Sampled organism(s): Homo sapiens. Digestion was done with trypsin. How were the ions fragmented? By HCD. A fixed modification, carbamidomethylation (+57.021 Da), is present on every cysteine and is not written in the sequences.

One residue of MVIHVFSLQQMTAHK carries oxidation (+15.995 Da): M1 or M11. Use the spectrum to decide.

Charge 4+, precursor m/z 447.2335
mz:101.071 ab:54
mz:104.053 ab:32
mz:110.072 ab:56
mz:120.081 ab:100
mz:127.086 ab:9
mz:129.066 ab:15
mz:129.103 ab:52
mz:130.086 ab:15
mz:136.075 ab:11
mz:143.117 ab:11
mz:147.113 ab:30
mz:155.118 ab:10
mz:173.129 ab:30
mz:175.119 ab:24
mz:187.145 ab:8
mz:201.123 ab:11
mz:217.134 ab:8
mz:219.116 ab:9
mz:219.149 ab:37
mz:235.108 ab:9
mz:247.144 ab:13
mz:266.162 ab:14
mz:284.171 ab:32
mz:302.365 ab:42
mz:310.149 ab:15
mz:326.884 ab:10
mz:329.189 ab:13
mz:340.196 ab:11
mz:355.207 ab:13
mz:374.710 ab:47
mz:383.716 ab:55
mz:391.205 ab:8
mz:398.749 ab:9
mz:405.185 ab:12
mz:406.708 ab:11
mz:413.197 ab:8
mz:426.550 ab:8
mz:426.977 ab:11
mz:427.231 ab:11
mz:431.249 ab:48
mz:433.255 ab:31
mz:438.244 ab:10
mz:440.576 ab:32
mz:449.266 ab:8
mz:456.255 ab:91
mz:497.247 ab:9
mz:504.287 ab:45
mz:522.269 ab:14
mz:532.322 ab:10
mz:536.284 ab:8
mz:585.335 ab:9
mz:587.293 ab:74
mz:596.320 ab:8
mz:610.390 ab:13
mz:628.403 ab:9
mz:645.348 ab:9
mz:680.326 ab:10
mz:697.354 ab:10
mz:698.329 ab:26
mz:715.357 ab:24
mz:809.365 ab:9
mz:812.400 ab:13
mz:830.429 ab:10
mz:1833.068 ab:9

The modification is located at M1, i.e. M(ox)VIHVFSLQQMTAHK. The observation of y9++ at 522.269, y5 at 587.293 and y6 at 715.357 is consistent with M1 and inconsistent with M11.

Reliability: confident, 99%
Ion assignments: 120.081 [F immonium]; 456.255 [y4]; 587.293 [y5]; 110.072 [H immonium]; 101.071 [Q immonium]; 129.103 [y1-H2O]; 219.149 [int VF-CO]; 104.053 [M immonium]; 284.171 [y2]; 433.255 [b4-CH4SO]; 147.113 [y1]; 173.129 [int SL-CO]; 698.329 [y6-NH3]; 715.357 [y6]; 310.149 [int TAH]; 130.086 [y1-NH3]; 522.269 [y9++]; 266.162 [y2-H2O]; 812.400 [b7-H2O]; 355.207 [y3]; 247.144 [int VF]; 406.708 [b7-H2O++]; 201.123 [int SL]; 697.354 [y6-H2O]; 438.244 [y4-H2O]; 830.429 [b7]; 532.322 [b5-CH4SO]; 219.116 [a2]; 235.108 [int FS]; 497.247 [b4]; 536.284 [b9++]; 596.320 [b5]